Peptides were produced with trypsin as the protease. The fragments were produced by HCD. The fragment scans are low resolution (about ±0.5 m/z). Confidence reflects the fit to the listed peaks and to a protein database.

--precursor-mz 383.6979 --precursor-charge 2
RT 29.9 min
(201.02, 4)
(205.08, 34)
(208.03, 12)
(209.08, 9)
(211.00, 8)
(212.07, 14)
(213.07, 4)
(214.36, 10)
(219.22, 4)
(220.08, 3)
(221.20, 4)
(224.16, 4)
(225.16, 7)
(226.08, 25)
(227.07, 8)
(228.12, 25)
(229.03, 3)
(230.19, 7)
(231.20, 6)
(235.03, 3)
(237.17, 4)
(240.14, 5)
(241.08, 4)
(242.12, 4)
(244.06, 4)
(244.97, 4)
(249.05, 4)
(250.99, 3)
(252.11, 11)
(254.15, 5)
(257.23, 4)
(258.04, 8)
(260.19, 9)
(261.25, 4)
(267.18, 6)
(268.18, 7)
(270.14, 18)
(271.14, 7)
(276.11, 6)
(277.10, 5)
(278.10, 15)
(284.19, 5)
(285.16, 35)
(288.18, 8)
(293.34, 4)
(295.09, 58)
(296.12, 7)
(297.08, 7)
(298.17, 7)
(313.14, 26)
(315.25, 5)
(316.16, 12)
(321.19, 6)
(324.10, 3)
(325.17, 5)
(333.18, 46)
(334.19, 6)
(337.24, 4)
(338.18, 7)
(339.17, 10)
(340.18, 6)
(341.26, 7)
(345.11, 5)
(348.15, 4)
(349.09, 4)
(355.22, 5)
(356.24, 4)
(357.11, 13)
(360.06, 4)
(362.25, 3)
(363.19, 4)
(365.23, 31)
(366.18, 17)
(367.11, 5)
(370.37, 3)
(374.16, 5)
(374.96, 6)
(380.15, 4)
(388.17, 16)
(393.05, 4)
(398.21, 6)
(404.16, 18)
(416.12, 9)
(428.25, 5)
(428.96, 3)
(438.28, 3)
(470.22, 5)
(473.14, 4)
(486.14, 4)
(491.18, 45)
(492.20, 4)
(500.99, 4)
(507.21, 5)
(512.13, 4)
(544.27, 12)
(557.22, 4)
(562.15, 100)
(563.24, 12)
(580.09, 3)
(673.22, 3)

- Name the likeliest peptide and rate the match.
  GFASAWK, very strong

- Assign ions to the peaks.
  333.18 is y2 +WK, 404.16 is y3 +A, 491.18 is y4 +S, 562.15 is y5 +A, 205.08 is b2 +GF, 276.11 is b3 +A, 363.19 is b4 +S, 316.16 is y2-NH3, 544.27 is y5-H2O, 258.04 is b3-H2O, 345.11 is b4-H2O, 416.12 is b5-H2O, 492.20 is y4 13C, 563.24 is y5 13C

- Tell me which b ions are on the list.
  b2, b3 and b4.

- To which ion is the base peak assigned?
  The ion observed at m/z 562.15 is y5. It represents the last 5 residues (ASAWK), charge 1+.

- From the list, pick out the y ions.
  y2, y3, y4 and y5.

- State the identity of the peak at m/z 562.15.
  It is y5 at m/z 562.15: the last 5 residues (ASAWK), charge 1+.